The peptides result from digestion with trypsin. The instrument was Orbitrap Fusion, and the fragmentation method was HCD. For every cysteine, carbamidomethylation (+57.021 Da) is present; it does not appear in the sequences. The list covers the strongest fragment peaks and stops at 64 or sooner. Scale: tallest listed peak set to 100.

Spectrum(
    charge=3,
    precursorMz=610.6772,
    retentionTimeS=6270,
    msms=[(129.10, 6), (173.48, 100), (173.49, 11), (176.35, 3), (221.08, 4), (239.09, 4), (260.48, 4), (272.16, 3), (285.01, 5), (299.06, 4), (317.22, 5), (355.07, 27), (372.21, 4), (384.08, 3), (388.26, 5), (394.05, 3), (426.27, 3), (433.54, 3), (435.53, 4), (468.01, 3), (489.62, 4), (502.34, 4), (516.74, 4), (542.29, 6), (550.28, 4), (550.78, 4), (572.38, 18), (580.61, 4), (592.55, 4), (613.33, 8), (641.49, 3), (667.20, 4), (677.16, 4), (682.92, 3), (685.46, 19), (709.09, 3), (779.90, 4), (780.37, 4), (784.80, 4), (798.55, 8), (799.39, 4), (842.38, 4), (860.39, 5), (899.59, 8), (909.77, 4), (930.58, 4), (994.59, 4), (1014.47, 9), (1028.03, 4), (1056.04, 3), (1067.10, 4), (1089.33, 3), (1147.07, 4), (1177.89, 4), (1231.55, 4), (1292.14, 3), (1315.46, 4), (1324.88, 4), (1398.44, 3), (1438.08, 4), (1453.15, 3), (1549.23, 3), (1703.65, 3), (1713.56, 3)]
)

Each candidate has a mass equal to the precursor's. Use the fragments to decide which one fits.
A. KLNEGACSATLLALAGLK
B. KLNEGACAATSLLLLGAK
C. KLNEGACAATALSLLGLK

A, KLNEGACSATLLALAGLK. The b and y ions that match come to 10 for A, 3 for B and 3 for C.

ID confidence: confident, 99%
Assignments: 317.22: y3 | 388.26: y4 | 572.38: y6 | 685.46: y7 | 798.55: y8 | 899.59: y9 | 542.29: b5 | 613.33: b6 | 860.39: b8 | 516.74: b10 2+ | 129.10: y1-H2O | 842.38: b8-H2O | 1014.47: b10-H2O